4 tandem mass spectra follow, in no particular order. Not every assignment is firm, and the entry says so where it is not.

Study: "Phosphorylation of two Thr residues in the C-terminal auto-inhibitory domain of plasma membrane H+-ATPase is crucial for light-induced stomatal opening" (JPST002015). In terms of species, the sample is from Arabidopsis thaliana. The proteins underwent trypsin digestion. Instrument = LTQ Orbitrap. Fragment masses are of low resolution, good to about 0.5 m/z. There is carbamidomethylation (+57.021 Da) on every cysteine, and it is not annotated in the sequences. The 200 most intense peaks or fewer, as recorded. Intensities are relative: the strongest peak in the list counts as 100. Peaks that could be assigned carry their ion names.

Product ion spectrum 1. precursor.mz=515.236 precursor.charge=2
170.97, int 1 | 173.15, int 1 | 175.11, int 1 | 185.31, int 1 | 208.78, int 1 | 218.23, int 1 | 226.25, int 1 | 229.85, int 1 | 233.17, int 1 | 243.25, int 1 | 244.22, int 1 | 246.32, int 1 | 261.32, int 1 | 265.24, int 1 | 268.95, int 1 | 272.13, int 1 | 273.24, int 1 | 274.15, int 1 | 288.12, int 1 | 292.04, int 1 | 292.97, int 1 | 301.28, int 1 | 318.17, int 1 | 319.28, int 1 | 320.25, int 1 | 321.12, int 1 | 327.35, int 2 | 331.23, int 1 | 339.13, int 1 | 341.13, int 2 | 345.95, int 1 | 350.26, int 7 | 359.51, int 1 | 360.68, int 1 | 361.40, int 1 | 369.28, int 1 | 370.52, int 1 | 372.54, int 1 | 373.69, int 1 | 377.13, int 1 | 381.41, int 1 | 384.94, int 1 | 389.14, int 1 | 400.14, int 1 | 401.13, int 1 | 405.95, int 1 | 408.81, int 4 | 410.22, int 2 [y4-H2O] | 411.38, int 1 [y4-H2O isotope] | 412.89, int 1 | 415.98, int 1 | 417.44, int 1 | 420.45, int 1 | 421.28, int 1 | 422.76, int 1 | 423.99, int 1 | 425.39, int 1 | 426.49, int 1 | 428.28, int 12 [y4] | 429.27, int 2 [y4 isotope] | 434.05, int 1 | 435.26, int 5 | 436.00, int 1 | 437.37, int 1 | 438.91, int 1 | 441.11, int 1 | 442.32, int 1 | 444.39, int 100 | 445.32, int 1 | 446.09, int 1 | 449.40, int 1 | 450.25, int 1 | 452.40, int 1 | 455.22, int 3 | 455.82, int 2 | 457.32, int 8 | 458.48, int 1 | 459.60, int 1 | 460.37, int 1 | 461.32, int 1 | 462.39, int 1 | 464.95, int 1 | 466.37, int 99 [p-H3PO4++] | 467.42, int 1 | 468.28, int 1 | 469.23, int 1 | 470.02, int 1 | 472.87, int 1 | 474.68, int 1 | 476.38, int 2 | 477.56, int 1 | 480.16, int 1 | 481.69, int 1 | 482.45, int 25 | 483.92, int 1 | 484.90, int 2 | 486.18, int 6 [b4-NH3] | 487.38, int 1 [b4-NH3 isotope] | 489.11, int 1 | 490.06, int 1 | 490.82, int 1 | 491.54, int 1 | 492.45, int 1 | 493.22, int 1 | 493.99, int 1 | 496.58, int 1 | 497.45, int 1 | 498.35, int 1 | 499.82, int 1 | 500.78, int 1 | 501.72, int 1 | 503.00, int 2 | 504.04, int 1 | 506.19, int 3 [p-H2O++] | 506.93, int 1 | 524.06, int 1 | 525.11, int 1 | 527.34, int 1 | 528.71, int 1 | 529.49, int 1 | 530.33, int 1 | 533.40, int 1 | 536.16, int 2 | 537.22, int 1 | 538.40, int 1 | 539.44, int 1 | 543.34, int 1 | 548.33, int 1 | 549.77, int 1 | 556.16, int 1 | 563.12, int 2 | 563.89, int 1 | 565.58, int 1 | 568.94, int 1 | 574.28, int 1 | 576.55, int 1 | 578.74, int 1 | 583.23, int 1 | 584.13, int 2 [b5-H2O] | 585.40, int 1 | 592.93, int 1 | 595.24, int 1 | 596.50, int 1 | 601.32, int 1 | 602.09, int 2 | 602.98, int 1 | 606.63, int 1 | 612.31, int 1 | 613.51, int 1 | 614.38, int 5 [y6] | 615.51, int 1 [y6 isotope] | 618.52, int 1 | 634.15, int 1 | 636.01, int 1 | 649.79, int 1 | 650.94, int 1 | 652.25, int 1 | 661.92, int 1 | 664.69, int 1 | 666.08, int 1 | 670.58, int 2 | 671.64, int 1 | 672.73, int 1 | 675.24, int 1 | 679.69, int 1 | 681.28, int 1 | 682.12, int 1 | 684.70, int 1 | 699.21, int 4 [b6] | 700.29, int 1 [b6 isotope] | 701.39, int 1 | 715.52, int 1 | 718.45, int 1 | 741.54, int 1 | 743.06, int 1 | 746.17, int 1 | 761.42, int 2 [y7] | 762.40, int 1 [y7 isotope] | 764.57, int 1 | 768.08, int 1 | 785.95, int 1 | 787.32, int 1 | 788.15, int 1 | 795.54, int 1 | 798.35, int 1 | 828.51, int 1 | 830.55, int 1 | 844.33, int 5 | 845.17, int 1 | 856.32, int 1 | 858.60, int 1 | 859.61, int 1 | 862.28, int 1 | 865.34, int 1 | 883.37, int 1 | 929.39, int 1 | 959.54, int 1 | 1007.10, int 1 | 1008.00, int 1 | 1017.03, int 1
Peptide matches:
1) TS(+79.97)FSVPSPK - tentative
2) T(+79.97)SFSVPSPK - tentative
Positional isomers that this scan does not fully resolve.

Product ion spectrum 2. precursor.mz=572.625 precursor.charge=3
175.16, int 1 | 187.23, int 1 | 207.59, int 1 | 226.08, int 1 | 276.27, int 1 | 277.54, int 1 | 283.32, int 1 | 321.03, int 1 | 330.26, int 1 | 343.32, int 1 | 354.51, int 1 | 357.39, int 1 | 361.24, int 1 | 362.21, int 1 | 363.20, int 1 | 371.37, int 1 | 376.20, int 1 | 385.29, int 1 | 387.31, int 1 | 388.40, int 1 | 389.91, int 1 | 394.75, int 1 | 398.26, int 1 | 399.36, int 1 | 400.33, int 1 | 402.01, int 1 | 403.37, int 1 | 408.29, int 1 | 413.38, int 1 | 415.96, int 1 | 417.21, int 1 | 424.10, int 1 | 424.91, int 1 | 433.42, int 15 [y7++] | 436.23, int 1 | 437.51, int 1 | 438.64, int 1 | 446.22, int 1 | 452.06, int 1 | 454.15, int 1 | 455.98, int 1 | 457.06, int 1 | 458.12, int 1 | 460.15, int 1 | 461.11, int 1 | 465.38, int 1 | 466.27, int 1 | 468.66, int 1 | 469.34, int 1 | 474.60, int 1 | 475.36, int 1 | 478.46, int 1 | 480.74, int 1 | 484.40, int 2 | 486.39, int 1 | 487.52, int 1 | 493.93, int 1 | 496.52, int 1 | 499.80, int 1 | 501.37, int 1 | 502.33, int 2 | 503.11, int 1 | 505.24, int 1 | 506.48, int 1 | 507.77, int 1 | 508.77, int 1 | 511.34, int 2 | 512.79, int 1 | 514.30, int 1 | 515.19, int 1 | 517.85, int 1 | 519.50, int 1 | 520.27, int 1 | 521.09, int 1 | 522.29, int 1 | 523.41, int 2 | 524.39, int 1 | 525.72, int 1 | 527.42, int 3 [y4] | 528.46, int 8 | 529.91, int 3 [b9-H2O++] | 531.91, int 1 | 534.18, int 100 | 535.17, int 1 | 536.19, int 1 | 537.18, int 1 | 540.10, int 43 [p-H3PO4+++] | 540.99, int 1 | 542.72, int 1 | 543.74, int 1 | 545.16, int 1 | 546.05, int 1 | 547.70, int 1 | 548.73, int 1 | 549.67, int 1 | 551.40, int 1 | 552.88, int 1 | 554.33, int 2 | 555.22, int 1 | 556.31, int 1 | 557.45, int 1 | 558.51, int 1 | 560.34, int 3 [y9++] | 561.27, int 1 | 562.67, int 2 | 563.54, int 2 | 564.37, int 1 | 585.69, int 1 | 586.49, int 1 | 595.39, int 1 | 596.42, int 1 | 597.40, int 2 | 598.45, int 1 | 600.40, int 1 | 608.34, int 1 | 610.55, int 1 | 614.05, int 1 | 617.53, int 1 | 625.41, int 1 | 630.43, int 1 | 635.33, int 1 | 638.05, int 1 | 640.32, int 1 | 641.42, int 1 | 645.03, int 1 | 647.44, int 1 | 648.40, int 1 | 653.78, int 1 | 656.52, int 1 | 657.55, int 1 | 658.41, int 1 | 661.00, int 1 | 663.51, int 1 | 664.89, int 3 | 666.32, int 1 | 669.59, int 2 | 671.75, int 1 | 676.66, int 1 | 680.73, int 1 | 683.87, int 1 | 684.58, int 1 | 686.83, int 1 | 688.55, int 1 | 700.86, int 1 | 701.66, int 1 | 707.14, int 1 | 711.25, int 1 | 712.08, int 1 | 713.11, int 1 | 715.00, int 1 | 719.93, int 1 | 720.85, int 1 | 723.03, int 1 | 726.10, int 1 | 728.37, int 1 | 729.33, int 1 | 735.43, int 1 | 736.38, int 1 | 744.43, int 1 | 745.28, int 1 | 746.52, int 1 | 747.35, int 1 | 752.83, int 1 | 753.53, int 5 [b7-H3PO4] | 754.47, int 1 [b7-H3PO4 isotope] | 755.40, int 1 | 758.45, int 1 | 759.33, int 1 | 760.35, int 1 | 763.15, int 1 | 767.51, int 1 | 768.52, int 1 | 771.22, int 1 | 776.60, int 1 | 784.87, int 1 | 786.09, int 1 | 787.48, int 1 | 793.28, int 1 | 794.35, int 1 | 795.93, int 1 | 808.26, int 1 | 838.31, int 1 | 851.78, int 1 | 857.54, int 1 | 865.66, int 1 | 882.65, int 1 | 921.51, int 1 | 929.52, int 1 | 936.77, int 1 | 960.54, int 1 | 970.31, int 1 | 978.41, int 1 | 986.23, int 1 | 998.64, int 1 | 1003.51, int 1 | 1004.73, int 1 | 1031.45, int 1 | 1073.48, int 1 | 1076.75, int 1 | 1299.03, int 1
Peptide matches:
1) RIDVISS(+79.97)PQINHTR - tentative
2) RIDVIS(+79.97)SPQINHTR - speculative
Positional isomers that this scan does not fully resolve.
Source protein: Zinc-finger homeodomain protein 14 (ZHD14, Q9LQW3); Location: 50-63

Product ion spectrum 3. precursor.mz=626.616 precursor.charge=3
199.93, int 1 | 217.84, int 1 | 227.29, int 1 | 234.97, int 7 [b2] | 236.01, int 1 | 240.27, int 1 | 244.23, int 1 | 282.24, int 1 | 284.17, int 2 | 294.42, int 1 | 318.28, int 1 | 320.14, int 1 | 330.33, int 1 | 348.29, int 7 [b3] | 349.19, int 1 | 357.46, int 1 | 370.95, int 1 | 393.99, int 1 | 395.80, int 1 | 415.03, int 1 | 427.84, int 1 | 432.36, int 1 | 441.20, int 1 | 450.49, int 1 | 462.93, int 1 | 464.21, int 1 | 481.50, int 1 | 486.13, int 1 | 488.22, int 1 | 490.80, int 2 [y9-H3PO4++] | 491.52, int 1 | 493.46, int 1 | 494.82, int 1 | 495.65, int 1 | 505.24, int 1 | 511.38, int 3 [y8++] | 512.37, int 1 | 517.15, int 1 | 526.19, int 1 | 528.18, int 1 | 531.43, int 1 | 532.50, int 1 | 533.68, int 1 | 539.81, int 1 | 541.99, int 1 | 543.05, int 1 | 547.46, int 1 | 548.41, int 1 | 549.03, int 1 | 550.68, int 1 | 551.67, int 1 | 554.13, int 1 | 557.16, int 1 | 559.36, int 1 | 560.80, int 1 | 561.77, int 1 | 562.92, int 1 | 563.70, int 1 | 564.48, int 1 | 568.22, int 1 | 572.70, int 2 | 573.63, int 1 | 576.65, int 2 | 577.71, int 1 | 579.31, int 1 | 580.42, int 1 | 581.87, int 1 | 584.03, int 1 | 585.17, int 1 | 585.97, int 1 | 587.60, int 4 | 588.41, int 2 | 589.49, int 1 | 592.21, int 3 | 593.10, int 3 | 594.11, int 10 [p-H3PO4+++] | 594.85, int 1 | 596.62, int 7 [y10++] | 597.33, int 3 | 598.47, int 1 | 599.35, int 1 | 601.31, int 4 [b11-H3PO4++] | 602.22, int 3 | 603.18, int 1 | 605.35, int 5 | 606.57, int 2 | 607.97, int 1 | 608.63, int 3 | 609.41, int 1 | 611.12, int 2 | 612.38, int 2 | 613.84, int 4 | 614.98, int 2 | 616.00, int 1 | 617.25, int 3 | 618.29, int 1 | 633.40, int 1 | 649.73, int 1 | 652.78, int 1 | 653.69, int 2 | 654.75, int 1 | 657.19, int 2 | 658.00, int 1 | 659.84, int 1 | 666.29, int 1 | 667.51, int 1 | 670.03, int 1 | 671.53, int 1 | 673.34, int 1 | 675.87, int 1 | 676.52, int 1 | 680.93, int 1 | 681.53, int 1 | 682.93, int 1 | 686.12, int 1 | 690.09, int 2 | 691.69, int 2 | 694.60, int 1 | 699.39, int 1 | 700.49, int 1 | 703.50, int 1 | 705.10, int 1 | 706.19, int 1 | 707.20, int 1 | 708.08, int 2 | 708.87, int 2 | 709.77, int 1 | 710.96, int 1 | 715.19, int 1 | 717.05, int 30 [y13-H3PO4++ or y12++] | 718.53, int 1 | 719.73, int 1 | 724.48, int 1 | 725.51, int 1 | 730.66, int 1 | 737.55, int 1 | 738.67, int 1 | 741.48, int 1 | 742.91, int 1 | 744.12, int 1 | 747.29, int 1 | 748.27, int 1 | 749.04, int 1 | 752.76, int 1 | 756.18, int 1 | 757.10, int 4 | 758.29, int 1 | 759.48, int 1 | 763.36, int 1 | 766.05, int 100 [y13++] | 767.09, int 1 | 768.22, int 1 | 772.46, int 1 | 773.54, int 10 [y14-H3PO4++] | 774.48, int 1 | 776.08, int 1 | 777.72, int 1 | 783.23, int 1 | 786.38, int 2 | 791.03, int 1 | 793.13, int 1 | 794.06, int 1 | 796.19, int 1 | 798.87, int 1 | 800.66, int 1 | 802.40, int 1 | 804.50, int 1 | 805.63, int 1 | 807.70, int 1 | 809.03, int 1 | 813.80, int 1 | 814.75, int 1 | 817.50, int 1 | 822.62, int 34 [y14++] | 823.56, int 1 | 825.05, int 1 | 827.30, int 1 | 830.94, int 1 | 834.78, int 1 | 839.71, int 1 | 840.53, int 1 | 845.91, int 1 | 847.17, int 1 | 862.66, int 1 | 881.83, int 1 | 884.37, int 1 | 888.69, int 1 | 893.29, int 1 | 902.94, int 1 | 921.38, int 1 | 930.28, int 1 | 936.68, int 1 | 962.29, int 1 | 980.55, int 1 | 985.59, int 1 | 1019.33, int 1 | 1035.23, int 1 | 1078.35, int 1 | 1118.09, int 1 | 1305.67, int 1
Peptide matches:
1) SM(+15.99)IPQNLGS(+79.97)FKEESSK - tentative
2) SM(+15.99)IPQNLGSFKEESS(+79.97)K - speculative
3) SM(+15.99)IPQNLGSFKEES(+79.97)SK - speculative
Positional isomers that this scan does not fully resolve.

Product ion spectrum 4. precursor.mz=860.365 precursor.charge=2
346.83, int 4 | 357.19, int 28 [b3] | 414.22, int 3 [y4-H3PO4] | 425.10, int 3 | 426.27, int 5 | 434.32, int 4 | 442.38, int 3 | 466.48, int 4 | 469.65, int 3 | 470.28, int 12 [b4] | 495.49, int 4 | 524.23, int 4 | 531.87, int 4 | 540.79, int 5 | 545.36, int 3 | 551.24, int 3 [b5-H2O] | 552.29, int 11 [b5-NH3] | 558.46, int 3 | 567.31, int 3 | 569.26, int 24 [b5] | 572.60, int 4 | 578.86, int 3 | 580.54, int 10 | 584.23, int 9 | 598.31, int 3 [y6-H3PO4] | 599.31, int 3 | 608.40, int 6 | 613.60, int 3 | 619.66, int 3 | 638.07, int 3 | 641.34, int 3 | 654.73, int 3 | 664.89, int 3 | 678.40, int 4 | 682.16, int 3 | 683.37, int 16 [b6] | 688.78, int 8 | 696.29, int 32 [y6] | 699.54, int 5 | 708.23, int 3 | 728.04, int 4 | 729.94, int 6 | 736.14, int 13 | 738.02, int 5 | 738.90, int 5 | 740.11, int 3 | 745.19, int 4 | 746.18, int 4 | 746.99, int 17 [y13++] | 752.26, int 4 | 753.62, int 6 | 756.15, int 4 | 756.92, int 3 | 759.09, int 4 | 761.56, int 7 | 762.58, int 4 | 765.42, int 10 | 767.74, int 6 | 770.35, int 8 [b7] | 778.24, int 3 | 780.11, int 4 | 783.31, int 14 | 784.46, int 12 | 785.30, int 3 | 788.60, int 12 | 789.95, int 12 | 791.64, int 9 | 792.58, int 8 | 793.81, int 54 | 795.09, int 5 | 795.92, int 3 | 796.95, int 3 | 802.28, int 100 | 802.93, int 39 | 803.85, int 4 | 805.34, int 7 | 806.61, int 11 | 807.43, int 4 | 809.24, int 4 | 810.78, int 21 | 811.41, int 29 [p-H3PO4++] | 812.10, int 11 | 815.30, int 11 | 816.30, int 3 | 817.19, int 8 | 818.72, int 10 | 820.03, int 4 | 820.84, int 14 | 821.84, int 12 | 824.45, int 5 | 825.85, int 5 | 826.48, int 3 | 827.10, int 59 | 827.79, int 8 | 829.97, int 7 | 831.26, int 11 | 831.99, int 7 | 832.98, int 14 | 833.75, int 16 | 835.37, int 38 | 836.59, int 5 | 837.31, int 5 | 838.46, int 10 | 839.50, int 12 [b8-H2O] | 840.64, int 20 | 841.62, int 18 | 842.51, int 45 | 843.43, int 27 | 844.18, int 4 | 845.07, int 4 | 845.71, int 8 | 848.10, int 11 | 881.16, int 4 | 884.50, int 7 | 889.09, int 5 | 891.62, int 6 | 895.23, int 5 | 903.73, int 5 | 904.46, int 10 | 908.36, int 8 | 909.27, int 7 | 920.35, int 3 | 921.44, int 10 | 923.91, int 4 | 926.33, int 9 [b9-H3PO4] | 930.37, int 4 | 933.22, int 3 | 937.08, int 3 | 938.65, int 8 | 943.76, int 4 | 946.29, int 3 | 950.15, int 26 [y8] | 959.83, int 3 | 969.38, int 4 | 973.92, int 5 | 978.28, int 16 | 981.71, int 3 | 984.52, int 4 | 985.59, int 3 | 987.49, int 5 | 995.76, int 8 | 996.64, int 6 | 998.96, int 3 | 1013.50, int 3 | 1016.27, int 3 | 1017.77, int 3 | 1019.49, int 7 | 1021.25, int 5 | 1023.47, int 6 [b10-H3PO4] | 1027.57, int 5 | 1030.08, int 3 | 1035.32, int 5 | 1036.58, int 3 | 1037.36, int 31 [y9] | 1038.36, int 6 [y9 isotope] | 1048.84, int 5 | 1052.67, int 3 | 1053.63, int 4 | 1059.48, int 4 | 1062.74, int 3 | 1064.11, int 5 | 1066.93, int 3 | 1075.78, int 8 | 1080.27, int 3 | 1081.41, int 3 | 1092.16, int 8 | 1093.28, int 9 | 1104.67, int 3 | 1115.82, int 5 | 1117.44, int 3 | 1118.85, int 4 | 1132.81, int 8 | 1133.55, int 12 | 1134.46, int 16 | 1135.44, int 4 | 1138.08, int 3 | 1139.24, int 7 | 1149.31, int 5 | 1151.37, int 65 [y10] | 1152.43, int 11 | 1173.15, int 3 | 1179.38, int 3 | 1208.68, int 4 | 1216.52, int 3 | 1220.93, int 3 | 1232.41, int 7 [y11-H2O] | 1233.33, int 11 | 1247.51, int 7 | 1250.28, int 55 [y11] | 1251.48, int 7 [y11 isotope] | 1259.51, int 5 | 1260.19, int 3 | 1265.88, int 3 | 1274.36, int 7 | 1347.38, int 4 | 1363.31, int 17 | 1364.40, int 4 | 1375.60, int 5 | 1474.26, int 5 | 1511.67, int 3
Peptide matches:
1) NLEIVNSSS(+79.97)PSS(+79.97)PTK - tentative
2) NLEIVNSS(+79.97)SPSS(+79.97)PTK - speculative
3) NLEIVNSSS(+79.97)PS(+79.97)SPTK - speculative
Positional isomers that this scan does not fully resolve.
Source protein: Dof zinc finger protein DOF5.7 (DOF5.7, Q9LSL6); Location: 252-266